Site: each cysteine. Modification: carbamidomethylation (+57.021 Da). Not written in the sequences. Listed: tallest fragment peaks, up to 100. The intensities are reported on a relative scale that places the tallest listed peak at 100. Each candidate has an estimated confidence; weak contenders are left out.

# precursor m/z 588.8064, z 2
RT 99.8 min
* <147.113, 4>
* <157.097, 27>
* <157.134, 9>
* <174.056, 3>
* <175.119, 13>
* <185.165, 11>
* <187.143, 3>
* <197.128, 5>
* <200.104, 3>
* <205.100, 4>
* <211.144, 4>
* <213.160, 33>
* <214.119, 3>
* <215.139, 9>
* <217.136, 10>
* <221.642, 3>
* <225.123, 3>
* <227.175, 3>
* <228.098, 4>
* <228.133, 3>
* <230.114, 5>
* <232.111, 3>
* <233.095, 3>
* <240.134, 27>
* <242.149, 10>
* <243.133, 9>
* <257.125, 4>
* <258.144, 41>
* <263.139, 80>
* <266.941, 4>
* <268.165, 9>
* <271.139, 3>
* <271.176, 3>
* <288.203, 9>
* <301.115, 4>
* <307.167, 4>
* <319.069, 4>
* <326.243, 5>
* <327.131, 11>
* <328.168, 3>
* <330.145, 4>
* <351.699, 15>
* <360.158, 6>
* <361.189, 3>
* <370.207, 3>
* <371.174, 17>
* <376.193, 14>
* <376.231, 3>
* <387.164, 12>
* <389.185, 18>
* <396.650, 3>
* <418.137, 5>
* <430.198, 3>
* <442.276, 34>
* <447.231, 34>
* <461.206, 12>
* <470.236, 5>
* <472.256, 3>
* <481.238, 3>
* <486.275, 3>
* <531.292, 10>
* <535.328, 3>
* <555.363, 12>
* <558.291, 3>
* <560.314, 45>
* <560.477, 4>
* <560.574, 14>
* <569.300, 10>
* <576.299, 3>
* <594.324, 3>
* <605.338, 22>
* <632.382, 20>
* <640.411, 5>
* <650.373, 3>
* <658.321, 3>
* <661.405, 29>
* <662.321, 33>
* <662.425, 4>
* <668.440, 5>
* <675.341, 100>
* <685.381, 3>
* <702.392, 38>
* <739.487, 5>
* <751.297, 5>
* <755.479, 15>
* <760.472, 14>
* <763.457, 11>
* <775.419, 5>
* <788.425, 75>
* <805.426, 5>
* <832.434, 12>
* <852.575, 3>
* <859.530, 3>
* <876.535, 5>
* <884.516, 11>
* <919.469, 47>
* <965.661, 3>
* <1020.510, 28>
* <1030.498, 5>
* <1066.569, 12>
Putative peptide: [+43.0058]-LTMLDIASNR - 99%
Modifications: carbamylation on the N-terminus | Chemical formula: C48H85N15O17S | Matched intensity: 42% | Bonds covered: 8 of 9 | Protein: Protein phosphatase 1 regulatory subunit 7 (PPP1R7, Q15435) | Species: Homo sapiens | Stretches of unproven order: S8-N9
Explained peaks: y6 = 675.341, y7 = 788.425, y8 = 919.469, y5 = 560.314, b2 = 258.144, y4 = 447.231, y9 = 1020.510, b1 = 157.097, b2-18 = 240.134, b3 = 389.185, b3-18 = 371.174, y3 = 376.193, y1 = 175.119, int(TMLD) = 461.206, int(MLD) = 360.158, int(TM-28) = 205.100, int(TM) = 233.095, a3 = 361.189

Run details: In terms of species, the sample is from Homo sapiens. Experimental condition: strain: NB4; material: cells; medium: RPMI-1640; method: label-free nanoLC-MS/MS, Q Exactive, Top10 HCD. Cleavage enzyme: trypsin. Ion dissociation was performed by HCD.